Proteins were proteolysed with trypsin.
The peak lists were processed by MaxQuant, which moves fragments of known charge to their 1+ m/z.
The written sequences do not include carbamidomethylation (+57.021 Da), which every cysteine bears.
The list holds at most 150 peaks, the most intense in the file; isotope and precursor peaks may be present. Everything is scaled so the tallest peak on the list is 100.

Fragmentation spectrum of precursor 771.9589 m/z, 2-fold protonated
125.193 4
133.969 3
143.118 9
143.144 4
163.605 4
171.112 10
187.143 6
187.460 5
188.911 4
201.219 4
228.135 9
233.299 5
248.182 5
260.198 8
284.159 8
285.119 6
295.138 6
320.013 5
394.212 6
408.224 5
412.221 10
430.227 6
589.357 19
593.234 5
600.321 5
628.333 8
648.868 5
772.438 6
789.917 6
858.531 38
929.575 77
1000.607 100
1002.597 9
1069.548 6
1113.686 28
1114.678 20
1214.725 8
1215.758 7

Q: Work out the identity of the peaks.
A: y2 +LK (260.198), y5 +TDI (589.357), y8 +GLV (858.531), y9 +A (929.575), y10 +A (1000.607), y11 +I (1113.686), y12 +T (1214.725), b2 +VA (171.112), b3 +G (228.135), b5 +TT (430.227), b5-H2O (412.221), a2 (143.118)

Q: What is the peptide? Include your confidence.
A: VAGTTIAAGLVTDILK (very strong)